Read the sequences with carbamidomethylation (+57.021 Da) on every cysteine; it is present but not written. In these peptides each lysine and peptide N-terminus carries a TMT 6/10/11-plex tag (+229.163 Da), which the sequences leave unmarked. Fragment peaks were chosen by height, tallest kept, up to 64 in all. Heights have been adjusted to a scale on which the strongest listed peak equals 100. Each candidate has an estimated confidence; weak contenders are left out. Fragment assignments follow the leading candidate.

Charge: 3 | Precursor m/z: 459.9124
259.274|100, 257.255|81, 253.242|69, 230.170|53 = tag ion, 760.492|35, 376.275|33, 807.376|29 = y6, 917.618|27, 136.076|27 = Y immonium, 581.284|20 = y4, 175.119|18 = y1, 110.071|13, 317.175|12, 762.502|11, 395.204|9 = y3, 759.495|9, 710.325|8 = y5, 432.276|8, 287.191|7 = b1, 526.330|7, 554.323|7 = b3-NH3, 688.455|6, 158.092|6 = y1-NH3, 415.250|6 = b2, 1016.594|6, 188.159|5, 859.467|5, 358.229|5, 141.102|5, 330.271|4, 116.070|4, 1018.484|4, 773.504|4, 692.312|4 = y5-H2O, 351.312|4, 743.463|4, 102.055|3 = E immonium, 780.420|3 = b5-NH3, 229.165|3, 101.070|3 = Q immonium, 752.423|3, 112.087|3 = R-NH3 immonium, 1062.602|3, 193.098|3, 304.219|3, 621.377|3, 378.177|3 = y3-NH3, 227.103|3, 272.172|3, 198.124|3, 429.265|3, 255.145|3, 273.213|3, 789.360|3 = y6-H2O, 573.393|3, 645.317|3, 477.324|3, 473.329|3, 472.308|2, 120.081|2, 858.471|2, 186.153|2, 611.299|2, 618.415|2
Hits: {"GQRPEWGYR": "very high, 99%"}
Modified residues: only the fixed ones
Formula: C59[13C]4H93N18[15N]O16
Calculated mass: 1376.7152 Da
Share of listed intensity explained: 29%
Bonds covered: 7 of 8
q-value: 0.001
Protein: Myosin I (MGAL_10B026150, A0A8B6BZN5)
Order taken from the database: G7-Y8

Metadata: The biological material was derived from Mytilus galloprovincialis. Experimental condition: run type: fraction series; material: gills; mixed conditions: control, solvent control (acetone) and TDCPP 10 µg/L at 7 and 28 days; extract: high pH reversed-phase peptide fraction; fraction: fraction 5. Digestion enzyme: trypsin. Which instrument? LTQ Orbitrap Elite.